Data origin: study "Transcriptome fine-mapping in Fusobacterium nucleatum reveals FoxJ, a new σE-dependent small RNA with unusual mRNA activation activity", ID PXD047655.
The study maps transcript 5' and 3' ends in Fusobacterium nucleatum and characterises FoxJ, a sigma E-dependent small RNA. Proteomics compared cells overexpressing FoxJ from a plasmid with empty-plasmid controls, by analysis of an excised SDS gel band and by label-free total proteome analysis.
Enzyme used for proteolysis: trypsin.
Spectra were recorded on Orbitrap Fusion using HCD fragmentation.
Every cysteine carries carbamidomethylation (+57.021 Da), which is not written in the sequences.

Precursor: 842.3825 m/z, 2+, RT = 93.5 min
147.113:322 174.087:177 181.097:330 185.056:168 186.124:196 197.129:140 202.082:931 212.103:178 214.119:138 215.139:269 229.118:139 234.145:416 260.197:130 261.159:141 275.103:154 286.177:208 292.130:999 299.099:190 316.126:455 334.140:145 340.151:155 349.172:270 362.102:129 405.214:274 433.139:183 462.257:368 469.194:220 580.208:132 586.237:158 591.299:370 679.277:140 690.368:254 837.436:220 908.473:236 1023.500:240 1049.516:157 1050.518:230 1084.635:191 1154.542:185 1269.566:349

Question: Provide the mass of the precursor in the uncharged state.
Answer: The calculation (m/z − 1.00728) × 2 returns 1682.750 Da.

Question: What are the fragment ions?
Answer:
| m/z | ion |
|---|---|
| 147.113 | y1+ |
| 174.087 | a2+ |
| 185.056 | b2-NH3+ |
| 186.124 | internal NV-CO |
| 202.082 | b2+ |
| 214.119 | internal NV |
| 229.118 | internal VE |
| 234.145 | y2+ |
| 299.099 | b3-NH3+ |
| 316.126 | b3+ |
| 334.140 | internal DAF |
| 349.172 | y3+ |
| 362.102 | internal DMD |
| 433.139 | internal DMDA |
| 462.257 | y4+ |
| 591.299 | y5+ |
| 690.368 | y6+ |
| 837.436 | y7+ |
| 908.473 | y8+ |
| 1023.500 | y9+ |
| 1154.542 | y10+ |
| 1269.566 | y11+ |

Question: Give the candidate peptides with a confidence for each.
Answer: NSNVDMDAFVELDSK 99%

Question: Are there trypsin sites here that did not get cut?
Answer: Zero missed sites.

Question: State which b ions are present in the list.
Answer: b2 and b3.